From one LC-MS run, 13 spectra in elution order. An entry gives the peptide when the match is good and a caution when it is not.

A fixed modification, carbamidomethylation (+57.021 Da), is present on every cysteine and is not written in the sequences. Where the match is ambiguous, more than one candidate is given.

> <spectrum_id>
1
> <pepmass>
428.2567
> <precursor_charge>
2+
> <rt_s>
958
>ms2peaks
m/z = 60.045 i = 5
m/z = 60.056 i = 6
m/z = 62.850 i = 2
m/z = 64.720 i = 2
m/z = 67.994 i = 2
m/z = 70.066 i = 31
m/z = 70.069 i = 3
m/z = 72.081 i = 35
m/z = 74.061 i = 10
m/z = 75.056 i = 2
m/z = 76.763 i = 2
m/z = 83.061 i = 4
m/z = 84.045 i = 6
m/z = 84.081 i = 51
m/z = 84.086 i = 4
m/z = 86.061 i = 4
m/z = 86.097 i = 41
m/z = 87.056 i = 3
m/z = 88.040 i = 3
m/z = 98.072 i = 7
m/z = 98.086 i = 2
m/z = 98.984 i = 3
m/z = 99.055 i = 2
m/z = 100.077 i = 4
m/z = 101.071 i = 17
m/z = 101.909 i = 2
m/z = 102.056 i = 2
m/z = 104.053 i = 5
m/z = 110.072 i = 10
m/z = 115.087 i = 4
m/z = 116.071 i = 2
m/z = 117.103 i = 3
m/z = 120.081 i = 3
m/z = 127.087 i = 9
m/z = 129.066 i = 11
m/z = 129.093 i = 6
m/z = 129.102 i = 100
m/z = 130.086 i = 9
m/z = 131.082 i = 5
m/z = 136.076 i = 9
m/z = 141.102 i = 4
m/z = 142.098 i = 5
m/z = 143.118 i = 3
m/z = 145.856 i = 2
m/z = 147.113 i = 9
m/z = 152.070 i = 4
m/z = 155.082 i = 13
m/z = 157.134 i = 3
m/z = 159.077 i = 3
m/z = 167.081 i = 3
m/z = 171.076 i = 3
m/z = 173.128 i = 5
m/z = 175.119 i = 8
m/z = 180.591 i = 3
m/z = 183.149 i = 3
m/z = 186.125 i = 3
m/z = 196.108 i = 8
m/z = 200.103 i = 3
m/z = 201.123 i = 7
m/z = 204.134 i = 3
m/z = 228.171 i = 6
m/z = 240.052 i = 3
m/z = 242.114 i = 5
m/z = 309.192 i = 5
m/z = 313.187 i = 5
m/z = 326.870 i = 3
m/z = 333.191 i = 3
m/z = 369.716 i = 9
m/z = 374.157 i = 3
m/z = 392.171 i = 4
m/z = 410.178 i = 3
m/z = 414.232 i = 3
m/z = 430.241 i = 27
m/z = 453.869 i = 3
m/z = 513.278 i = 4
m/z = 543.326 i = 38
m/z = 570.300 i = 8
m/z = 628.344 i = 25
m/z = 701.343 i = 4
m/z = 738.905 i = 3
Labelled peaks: 147.113 = y1 | 333.191 = y2 | 430.241 = y3 | 543.326 = y4 | 200.103 = b3 | 313.187 = b4 | 129.102 = y1-H2O | 130.086 = y1-NH3 | 115.087 = a2 | 70.066 = Imm-P | 84.081 = Imm-K-NH3 | 86.097 = Imm-L/I
Hits:
  AAGLIPWK (60%)

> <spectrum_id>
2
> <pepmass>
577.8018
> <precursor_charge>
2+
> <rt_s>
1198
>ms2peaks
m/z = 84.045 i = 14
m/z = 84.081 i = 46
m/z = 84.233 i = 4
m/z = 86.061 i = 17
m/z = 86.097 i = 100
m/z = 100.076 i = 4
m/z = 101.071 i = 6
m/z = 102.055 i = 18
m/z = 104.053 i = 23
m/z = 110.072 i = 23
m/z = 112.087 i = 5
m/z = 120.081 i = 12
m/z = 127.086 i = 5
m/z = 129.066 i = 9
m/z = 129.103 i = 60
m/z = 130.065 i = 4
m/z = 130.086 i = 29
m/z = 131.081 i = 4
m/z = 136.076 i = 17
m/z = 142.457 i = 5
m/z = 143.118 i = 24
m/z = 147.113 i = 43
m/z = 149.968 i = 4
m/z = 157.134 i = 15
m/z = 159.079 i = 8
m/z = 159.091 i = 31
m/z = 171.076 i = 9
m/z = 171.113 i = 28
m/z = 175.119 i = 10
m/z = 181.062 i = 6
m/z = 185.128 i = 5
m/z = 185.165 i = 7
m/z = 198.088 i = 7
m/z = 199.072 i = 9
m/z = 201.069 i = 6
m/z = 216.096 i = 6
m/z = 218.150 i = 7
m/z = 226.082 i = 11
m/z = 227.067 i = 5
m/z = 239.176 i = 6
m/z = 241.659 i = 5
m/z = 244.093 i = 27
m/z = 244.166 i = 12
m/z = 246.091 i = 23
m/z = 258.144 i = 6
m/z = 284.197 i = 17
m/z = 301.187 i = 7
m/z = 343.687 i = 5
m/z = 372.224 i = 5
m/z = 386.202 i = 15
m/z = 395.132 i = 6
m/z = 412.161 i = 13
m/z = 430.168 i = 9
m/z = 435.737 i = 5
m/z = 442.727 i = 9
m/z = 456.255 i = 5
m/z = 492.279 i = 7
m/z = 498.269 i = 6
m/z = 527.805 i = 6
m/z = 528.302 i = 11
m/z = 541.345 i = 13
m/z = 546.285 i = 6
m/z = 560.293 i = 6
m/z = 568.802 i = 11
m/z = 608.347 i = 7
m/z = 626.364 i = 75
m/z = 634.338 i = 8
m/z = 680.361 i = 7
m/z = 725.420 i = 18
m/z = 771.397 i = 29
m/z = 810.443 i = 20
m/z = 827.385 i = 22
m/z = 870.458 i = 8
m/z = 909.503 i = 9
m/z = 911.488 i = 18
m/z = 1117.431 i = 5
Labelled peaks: 147.113 = y1 | 244.166 = y2 | 626.364 = y5 | 456.255 = y7++ | 244.093 = b2 | 430.168 = b3 | 129.103 = y1-H2O | 130.086 = y1-NH3 | 608.347 = y5-H2O | 226.082 = b2-H2O | 227.067 = b2-NH3 | 412.161 = b3-H2O | 102.055 = a1 | 216.096 = a2 | 568.802 = parent-H2O++ | 84.045 = Imm-E-H2O | 84.081 = Imm-K-NH3 | 112.087 = Imm-R-NH3 | 159.091 = Imm-W
Hits:
  ENWVPREPK (80%)

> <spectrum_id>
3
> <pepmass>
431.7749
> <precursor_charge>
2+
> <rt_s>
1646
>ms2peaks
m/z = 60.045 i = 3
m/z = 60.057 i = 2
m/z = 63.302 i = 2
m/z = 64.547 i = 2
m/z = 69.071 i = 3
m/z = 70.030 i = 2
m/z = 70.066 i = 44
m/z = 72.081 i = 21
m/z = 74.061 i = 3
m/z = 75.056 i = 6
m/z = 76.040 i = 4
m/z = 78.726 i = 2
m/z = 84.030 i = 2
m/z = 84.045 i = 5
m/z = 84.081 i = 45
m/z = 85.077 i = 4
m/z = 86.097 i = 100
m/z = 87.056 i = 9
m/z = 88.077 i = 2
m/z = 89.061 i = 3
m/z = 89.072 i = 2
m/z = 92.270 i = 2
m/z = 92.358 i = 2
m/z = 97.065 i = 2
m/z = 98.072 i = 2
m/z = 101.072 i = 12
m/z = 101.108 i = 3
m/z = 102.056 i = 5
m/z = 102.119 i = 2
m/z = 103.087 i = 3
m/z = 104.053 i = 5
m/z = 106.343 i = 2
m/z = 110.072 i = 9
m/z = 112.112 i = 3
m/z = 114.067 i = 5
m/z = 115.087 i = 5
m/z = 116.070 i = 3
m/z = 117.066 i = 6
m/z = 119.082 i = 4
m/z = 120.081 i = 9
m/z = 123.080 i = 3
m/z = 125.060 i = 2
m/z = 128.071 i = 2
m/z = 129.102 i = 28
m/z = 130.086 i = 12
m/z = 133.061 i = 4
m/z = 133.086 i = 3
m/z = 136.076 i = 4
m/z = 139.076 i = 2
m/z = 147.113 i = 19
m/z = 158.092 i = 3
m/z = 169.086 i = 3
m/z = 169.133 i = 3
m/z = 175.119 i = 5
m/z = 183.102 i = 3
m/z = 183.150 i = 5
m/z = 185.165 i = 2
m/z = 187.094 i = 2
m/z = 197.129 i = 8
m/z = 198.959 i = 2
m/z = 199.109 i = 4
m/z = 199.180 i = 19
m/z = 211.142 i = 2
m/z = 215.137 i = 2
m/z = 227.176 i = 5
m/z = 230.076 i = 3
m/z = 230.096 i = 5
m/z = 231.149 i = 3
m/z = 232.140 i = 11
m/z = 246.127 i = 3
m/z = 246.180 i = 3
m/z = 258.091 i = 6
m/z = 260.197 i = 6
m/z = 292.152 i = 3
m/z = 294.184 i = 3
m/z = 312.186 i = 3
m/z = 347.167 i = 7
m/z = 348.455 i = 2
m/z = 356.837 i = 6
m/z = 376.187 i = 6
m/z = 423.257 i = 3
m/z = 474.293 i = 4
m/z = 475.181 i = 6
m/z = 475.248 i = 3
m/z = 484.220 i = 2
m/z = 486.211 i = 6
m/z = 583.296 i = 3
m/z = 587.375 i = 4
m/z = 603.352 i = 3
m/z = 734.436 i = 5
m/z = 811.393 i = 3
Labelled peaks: 147.113 = y1 | 260.197 = y2 | 587.375 = y5 | 734.436 = y6 | 603.352 = b5 | 129.102 = y1-H2O | 130.086 = y1-NH3 | 101.108 = a1 | 423.257 = parent-NH3++ | 376.187 = internal FDL | 72.081 = Imm-V | 84.081 = Imm-K-NH3 | 86.097 = Imm-L/I | 120.081 = Imm-F
Hits:
  KFDLVIK (25%)

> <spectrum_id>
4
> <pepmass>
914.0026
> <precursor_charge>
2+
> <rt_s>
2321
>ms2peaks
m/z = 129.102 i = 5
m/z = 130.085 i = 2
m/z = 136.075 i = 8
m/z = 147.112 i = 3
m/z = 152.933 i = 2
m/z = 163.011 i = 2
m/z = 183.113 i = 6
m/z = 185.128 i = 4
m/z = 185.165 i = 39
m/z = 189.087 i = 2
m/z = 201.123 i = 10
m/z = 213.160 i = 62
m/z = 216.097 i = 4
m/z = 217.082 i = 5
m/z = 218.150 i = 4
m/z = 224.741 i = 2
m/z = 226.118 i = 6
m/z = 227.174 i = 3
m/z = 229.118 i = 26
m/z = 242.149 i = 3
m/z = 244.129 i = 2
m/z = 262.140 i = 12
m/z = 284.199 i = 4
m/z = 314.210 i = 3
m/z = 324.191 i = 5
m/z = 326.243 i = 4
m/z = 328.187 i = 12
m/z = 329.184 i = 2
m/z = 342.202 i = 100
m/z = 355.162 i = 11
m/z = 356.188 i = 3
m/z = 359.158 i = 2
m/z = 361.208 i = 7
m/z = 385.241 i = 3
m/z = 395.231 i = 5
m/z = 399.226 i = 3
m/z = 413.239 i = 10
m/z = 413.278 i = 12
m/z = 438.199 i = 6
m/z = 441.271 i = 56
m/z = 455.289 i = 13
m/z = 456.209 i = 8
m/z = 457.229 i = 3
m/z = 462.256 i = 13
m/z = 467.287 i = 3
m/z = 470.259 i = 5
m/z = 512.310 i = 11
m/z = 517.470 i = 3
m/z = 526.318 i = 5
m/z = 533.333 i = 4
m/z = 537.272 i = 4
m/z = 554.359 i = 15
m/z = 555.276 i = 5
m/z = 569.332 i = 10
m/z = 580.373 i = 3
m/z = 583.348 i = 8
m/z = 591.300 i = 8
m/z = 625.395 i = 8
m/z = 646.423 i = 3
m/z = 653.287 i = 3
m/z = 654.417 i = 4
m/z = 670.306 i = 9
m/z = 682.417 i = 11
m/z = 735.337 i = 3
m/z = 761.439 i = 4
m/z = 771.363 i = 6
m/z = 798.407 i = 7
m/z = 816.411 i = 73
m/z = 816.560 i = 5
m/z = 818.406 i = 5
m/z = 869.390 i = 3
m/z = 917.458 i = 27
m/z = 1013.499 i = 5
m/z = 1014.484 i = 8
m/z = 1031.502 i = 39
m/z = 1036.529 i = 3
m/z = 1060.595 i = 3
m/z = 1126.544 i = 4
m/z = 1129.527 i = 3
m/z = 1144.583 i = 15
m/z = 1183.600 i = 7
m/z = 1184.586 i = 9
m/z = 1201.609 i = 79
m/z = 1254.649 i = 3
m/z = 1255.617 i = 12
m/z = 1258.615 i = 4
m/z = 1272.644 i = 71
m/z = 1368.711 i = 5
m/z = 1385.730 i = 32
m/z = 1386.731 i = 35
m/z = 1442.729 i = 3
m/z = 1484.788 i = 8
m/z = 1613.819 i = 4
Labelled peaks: 147.112 = y1 | 262.140 = y2 | 361.208 = y3 | 462.256 = y4 | 591.300 = y5 | 816.411 = y7 | 917.458 = y8 | 1031.502 = y9 | 1144.583 = y10 | 1201.609 = y11 | 1272.644 = y12 | 1385.730 = y13 | 1484.788 = y14 | 213.160 = b2 | 342.202 = b3 | 441.271 = b4 | 554.359 = b5 | 625.395 = b6 | 682.417 = b7 | 129.102 = y1-H2O | 130.085 = y1-NH3 | 244.129 = y2-H2O | 798.407 = y7-H2O | 1013.499 = y9-H2O | 1014.484 = y9-NH3 | 1183.600 = y11-H2O | 1184.586 = y11-NH3 | 1255.617 = y12-NH3 | 1368.711 = y13-NH3 | 324.191 = b3-H2O | 185.165 = a2 | 314.210 = a3 | 413.278 = a4 | 654.417 = a7 | 183.113 = internal TV-H2O | 185.128 = internal IA | 201.123 = internal TV | 216.097 = internal NT | 226.118 = internal PQ | 229.118 = internal VE | 242.149 = internal IAG | 284.199 = internal VIA | 328.187 = internal VEV | 329.184 = internal INT | 355.162 = internal PQE | 359.158 = internal QET | 413.239 = internal EVIA | 456.209 = internal TPQE | 555.276 = internal PQETV | 670.306 = internal PQETVD | 1386.731 = y13 iso1
Hits:
  LVEVIAGINTPQETVDK at M+1 (90%)
Calculated mass: 1824.9833 Da
Share of listed intensity explained: 83%

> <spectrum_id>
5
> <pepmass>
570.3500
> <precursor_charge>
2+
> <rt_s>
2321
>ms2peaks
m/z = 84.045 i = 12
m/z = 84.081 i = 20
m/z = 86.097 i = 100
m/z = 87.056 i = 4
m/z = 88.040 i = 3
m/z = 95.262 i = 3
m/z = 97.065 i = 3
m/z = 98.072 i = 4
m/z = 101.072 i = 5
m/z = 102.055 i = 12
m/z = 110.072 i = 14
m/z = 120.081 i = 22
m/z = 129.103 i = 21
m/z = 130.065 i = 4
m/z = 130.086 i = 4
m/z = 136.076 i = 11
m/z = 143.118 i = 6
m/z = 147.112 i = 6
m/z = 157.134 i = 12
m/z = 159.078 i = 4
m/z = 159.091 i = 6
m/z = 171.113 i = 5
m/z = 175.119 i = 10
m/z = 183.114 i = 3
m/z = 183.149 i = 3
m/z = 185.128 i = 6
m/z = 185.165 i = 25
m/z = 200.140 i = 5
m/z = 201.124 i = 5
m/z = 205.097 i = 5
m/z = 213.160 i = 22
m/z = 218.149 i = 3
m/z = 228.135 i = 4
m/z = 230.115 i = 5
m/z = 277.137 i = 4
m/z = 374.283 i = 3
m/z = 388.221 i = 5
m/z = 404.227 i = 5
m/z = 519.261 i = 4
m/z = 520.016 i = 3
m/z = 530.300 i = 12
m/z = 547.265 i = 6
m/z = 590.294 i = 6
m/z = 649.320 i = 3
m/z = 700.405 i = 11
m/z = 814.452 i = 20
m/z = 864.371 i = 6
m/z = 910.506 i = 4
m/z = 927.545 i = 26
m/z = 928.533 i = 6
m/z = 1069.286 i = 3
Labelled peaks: 175.119 = y1 | 530.300 = y4 | 700.405 = y6 | 814.452 = y7 | 927.545 = y8 | 213.160 = b2 | 910.506 = y8-NH3 | 185.165 = a2 | 143.118 = internal GI-CO | 171.113 = internal GI | 200.140 = internal LN-CO | 228.135 = internal LN | 84.045 = Imm-Q-NH3 | 86.097 = Imm-L/I | 87.056 = Imm-N | 101.072 = Imm-Q
Hits:
  LVLNGILNQR (90%)
Calculated mass: 1138.6822 Da
Share of listed intensity explained: 54%
Species: Anaerostipes caccae

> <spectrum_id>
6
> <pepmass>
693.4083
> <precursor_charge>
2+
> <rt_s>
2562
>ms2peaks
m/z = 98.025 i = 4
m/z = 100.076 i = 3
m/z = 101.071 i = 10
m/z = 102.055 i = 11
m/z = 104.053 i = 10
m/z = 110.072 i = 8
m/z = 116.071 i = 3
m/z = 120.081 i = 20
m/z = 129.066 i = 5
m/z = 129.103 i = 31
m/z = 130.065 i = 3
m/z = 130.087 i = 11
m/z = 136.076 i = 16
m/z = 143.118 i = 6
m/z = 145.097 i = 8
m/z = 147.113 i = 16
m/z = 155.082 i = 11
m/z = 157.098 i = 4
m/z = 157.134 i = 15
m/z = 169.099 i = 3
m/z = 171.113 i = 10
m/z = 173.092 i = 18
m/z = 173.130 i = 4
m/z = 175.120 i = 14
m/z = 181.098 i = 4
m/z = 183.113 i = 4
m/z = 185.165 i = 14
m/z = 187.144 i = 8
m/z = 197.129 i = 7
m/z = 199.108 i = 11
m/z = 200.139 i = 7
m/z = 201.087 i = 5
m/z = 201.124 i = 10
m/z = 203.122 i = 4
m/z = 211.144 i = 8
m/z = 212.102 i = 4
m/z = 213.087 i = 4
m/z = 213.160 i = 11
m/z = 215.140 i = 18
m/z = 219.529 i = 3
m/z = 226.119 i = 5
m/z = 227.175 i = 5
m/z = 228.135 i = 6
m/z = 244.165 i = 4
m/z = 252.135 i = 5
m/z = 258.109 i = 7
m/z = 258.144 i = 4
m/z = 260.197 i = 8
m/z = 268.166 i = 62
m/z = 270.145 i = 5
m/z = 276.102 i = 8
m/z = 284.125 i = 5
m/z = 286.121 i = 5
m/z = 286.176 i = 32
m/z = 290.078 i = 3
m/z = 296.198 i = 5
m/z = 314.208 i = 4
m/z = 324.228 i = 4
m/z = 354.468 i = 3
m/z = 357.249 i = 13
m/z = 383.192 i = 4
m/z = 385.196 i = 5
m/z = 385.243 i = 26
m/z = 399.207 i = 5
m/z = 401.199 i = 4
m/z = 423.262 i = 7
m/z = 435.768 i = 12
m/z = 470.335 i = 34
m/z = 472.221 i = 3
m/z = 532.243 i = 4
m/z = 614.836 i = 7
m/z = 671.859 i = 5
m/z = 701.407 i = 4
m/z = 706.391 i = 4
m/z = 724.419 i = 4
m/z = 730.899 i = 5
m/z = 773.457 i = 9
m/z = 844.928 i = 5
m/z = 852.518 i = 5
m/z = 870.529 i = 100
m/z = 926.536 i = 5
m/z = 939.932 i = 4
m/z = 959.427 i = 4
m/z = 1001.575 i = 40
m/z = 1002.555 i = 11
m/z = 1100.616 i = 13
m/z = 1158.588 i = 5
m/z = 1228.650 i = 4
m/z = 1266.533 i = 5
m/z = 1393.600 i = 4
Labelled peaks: 147.113 = y1 | 260.197 = y2 | 470.335 = y4 | 870.529 = y8 | 435.768 = y8++ | 1001.575 = y9 | 173.092 = b2 | 286.176 = b3 | 385.243 = b4 | 129.103 = y1-H2O | 130.087 = y1-NH3 | 852.518 = y8-H2O | 155.082 = b2-H2O | 268.166 = b3-H2O | 145.097 = a2 | 357.249 = a4 | 171.113 = internal PT-CO | 181.098 = internal PT-H2O | 185.165 = internal IV-CO | 187.144 = internal TI-CO | 197.129 = internal TI-H2O | 199.108 = internal PT | 211.144 = internal PL | 213.160 = internal IV | 215.140 = internal TI | 227.175 = internal LL | 296.198 = internal TIV-H2O | 314.208 = internal TIV | 324.228 = internal PLL | 104.053 = Imm-M
Hits:
  ATIVMPTTTPLLK (98%)
Calculated mass: 1384.8000 Da
Share of listed intensity explained: 60%
Species: Anaerostipes caccae

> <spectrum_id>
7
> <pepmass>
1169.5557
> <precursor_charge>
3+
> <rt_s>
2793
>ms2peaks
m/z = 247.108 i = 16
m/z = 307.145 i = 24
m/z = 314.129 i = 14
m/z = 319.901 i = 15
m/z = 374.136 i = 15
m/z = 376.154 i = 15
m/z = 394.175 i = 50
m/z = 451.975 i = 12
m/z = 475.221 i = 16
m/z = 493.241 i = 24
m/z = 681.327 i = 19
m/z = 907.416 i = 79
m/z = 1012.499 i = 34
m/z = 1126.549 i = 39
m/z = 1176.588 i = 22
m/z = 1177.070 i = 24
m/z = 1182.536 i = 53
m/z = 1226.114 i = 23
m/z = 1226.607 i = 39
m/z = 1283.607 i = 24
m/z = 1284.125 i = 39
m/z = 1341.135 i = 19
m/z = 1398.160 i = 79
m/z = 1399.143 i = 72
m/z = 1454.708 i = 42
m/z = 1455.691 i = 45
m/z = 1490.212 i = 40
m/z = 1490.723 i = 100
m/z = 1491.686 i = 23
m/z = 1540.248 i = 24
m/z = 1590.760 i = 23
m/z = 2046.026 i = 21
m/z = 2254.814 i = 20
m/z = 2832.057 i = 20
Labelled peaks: -
Hits: no peptide assigned

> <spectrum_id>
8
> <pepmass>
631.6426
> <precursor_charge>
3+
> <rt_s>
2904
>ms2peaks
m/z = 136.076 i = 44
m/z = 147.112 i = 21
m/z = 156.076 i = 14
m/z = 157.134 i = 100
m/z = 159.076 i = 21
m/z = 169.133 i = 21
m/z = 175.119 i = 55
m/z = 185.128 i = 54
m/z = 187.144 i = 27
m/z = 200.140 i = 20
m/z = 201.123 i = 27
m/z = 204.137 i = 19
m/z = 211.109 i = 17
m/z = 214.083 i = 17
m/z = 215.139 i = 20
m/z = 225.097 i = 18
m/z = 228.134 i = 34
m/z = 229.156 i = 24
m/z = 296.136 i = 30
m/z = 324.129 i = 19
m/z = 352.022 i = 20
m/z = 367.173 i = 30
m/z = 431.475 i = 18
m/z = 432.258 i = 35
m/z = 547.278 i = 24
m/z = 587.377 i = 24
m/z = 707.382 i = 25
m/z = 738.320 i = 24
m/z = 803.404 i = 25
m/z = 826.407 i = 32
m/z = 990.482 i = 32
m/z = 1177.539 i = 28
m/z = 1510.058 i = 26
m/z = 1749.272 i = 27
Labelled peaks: -
Hits: no confident match

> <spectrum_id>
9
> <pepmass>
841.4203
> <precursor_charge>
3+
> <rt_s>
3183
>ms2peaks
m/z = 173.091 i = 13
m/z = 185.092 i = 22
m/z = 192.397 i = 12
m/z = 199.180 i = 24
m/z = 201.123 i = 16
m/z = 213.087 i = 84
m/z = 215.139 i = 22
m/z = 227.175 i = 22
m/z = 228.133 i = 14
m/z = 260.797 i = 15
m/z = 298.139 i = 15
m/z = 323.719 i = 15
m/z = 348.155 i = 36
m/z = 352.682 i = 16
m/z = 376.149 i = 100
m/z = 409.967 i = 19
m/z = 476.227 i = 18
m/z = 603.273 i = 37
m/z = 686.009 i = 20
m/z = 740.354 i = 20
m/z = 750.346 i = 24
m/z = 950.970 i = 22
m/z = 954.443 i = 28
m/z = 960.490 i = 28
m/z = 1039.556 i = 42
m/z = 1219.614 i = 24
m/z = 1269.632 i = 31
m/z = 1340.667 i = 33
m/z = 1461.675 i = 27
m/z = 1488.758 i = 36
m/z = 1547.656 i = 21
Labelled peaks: -
Hits: no reliable match

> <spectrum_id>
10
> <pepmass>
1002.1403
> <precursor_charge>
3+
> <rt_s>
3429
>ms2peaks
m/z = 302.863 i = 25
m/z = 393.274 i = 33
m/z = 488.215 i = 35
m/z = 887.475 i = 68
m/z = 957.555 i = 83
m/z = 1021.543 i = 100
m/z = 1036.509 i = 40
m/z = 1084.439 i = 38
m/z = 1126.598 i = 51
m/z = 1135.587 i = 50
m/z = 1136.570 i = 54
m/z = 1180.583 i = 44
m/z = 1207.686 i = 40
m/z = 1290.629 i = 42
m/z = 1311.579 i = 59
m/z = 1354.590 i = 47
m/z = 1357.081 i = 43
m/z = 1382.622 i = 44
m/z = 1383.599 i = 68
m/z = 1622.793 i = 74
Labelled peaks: 1021.543 = y9 | 1135.587 = y10 | 1622.793 = y14 | 1084.439 = b9 | 1311.579 = b11 | 1382.622 = b12 | 488.215 = internal PFNE
Hits:
  GFQDGREM(ox)FLNAPFNENPAM(ox)LYAAIR (60%)

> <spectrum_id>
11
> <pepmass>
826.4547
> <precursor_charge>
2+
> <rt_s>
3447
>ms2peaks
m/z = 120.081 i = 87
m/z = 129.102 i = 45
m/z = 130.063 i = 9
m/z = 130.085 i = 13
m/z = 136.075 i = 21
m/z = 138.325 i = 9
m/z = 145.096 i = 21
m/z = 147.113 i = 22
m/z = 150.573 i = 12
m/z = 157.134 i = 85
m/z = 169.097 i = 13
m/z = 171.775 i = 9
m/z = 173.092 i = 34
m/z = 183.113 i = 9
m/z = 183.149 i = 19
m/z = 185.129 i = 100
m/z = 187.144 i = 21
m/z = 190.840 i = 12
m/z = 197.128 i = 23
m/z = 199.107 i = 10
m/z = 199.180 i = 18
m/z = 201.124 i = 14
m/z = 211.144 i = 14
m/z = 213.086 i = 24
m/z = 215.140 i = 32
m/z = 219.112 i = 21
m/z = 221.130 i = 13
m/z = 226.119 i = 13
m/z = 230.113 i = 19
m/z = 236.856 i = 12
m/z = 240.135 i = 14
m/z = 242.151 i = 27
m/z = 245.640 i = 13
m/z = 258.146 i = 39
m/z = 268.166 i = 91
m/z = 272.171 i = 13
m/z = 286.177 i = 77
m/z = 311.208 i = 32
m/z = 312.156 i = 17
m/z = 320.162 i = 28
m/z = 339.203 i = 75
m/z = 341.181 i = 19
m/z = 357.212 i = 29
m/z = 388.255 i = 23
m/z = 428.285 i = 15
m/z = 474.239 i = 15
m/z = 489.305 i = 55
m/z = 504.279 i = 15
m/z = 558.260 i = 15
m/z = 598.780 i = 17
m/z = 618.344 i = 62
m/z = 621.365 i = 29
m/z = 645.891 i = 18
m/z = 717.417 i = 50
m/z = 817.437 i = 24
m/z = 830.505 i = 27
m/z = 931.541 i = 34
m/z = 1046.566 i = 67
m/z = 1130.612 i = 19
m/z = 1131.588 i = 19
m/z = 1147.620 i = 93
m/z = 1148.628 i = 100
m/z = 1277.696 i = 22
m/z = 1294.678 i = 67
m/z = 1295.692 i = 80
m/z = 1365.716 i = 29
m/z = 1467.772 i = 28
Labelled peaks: -
Hits: no peptide assigned

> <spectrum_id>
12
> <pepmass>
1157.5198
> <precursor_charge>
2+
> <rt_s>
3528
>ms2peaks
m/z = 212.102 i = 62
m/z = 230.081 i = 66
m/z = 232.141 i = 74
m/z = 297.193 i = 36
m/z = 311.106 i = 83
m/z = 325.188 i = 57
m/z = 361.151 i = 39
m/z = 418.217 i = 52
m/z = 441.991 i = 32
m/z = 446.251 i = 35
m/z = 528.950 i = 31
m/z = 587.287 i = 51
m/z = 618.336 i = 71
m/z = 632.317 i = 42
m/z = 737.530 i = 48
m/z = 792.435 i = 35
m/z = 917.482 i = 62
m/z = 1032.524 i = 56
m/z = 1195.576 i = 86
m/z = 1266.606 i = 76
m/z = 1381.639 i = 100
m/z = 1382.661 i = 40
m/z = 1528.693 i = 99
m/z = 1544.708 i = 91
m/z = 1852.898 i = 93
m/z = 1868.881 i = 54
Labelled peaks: -
Hits: no confident match

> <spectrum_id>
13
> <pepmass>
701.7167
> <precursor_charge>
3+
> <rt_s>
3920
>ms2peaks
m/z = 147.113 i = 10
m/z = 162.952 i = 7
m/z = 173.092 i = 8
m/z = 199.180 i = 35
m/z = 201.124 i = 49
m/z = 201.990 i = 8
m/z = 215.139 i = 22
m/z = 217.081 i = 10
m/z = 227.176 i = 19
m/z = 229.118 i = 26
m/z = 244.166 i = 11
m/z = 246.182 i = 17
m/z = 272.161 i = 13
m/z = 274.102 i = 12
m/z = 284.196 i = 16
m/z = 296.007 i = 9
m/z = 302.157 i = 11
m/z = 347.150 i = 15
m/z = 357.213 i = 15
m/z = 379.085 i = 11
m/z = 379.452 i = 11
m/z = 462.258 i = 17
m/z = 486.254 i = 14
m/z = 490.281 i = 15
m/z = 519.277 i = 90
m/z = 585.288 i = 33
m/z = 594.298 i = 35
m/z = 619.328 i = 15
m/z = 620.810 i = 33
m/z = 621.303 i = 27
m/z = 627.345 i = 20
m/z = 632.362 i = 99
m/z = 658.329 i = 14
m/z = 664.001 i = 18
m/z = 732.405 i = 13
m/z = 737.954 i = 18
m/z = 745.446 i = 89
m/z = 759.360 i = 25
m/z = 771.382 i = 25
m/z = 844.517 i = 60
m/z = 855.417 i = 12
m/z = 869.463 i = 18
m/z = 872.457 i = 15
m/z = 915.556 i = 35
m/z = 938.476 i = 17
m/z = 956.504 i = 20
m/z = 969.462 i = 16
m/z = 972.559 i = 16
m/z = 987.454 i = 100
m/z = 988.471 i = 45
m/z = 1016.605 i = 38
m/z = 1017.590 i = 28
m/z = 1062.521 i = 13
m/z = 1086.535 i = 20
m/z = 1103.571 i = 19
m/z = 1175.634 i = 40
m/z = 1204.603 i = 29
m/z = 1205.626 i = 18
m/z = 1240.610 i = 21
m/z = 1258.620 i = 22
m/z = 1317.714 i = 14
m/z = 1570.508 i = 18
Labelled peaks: -
Hits: not identified
A peptide near this m/z would explain some peaks: DLAKDLDTDVTAVLIGSEVK (3+, m/z 701.38): 147.113 = y1 | 229.118 = b2 | 246.182 = y2 | 462.258 = y4 | 519.277 = y5 | 632.362 = y6 | 745.446 = y7 | 844.517 = y8 | 915.556 = y9 | 1016.605 = y10 | 1086.535 = b10 | 1258.620 = b12

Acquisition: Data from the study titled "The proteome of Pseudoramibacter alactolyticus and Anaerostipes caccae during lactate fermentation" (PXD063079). Species in the dataset: Anaerostipes caccae and Pseudoramibacter alactolyticus. Conditions of this sample: material: cells; time: mid-exponential phase. The protein sample was treated with trypsin for digestion. Acquisition details: instrument Q Exactive, fragmentation HCD.